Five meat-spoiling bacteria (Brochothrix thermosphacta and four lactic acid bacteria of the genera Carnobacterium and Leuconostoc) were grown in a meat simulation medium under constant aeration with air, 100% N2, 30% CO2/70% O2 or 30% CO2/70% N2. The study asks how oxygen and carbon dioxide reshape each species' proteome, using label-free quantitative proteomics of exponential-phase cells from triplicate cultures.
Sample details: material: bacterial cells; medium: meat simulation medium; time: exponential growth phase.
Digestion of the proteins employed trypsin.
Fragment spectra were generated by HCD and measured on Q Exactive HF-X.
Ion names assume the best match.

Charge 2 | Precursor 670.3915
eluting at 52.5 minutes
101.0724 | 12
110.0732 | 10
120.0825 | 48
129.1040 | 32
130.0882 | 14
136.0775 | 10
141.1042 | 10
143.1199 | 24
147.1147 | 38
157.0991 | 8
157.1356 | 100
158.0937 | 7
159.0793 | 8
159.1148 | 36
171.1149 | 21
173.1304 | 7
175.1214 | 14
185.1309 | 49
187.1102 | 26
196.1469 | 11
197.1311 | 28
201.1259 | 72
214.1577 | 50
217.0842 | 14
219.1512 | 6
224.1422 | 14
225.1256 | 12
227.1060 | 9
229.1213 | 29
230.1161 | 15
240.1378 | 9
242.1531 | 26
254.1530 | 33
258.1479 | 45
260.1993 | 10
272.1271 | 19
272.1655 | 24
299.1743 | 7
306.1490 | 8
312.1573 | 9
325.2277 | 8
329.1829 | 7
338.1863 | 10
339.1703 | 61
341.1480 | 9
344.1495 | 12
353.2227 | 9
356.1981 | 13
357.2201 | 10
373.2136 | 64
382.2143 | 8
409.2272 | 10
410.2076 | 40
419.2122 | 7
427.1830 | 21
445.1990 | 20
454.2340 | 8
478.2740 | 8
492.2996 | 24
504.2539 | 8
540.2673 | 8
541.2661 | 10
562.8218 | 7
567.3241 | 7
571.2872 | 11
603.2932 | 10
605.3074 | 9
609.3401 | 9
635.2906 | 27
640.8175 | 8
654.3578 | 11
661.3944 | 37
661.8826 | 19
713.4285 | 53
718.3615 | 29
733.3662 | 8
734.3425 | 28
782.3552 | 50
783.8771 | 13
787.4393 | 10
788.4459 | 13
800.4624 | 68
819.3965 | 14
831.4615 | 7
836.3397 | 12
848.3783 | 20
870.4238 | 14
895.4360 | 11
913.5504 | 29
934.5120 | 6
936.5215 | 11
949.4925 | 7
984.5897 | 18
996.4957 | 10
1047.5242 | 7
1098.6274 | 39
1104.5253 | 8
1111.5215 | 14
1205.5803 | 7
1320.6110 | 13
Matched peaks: y1 +K (147.1147), y2 +I (260.1993), y6 (713.4285), y6++ (357.2201), y7 +S (800.4624), y8 +L (913.5504), y9 +A (984.5897), y10 +N (1098.6274), b2 +QL (242.1531), b3 +N (356.1981), y1-H2O (129.1040), y1-NH3 (130.0882), b2-H2O (224.1422), b2-NH3 (225.1256), b3-H2O (338.1863), b3-NH3 (339.1703), b4-H2O (409.2272), b4-NH3 (410.2076), b6-H2O (609.3401), b9-H2O (949.4925), a1 (101.0724), a2 (214.1577), p-H2O++ (661.3944), p-NH3++ (661.8826), int ALS-H2O (254.1530), int ALS (272.1655), int LNA (299.1743), int PQD (341.1480), int PQDL (454.2340), int PQDLI (567.3241)
Best match: QLNALSPQDLIK [firm, 99%]
Formula: C59H102N16O19 | Intensity explained: 36% | Bond coverage: 7 of 11 | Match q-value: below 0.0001 | Protein: acetyl-CoA carboxytransferase (KII88_02090, A0AB35FXM2) | Protein's organism: Leuconostoc gelidum | Measured neutral mass: 1338.768 Da | Order taken from the database: Q1-L2, P7-L10